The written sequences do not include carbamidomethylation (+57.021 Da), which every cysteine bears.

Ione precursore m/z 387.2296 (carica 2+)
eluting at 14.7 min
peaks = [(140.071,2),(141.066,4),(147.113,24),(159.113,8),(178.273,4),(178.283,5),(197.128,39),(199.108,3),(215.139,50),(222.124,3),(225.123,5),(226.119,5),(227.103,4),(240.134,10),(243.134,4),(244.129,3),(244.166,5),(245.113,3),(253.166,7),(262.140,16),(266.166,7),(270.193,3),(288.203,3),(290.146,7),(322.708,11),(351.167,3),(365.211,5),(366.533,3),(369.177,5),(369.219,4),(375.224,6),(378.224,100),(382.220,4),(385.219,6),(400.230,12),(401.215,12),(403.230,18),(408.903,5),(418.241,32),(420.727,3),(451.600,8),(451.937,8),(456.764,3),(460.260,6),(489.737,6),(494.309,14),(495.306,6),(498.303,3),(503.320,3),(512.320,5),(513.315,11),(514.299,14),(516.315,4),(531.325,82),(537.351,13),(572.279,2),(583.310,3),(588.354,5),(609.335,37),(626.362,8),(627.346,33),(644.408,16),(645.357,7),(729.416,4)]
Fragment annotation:
m/z 147.113: y(1)
m/z 240.134: b(2)-H2O
m/z 378.224: p-H2O++
m/z 385.219: y(4)-H2O
m/z 403.230: y(4)
m/z 516.315: y(5)
m/z 609.335: b(6)-H2O
m/z 627.346: b(6)
Putative peptide: (carb)-TLIAGQK
How sure: 60%
Not ruled out: anything else - 40%
Precursor neutral mass: 772.445 Da

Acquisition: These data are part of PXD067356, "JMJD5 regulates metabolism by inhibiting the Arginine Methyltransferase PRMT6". Species listed for the study: Homo sapiens and Mus musculus. PAC digest on HILIC beads (KingFisher) with trypsin; nanoLC on 25 cm Aurora C18 column, 70 min gradient; Orbitrap Fusion Lumos, DIA mode (45 windows). Experimental condition: genotype: JMJD5 catalytically dead mutant. enzyme=trypsin. Instrument: Orbitrap Fusion Lumos, HCD.